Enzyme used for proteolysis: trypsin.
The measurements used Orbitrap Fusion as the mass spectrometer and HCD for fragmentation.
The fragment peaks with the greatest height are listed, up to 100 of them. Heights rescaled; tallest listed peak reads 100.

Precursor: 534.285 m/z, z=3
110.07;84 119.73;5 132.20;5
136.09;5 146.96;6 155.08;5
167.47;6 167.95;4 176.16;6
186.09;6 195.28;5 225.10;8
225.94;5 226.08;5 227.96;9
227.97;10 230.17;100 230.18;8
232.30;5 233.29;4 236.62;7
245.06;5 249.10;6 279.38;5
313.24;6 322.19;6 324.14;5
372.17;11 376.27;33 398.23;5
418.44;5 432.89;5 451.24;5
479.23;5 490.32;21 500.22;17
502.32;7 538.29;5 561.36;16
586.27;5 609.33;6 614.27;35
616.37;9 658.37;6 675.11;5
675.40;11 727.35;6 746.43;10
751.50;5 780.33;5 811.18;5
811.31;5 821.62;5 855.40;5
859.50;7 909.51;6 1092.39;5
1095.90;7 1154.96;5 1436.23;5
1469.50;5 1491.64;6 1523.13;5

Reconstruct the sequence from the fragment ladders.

With a charge of 3+, the precursor at m/z 534.285 amounts to 1599.833 Da as a neutral molecule.

y ions read from the C-terminal end; the starting point is water plus a proton (19.018):
y1 376.27: +357.25 = K(+229.16)
y2 490.32: +114.05 = N
y3 561.36: +71.04 = A
y4 675.40: +114.04 = N
y5 746.43: +71.03 = A
Intact peptide (MH+) less the final y ion: 854.41 = a gap (residues unknown)

Take a proton (1.007) as the start and read the b series from the N-terminus:
b2 225.10: +224.09 = maybe H + S; order not shown
b3 372.17: +147.07 = F
b4 500.22: +128.05 = Q
b5 614.27: +114.05 = N
b6 727.35: +113.08 = L/I

Given the precursor mass, the b ion at 727.35 and the y ion at 746.43 break bonds that are 128.07 apart: Q

Result: <224.09>FQNLQANANK(tmt), incomplete where a mass is shown. L = Leu or Ile.

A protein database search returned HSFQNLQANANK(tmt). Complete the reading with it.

224.09: HS, 224.091 by calculation
The whole peptide comes to 1599.832 Da, against 1599.833 measured.

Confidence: almost certain, 99%
Fragment ions: 110.07 immonium H, 186.09 int(AN), 225.10 b2, 230.17 whole tag, 372.17 b3, 376.27 y1, 490.32 y2, 500.22 b4, 561.36 y3, 586.27 a5, 614.27 b5, 658.37 y4-NH3, 675.40 y4, 727.35 b6, 746.43 y5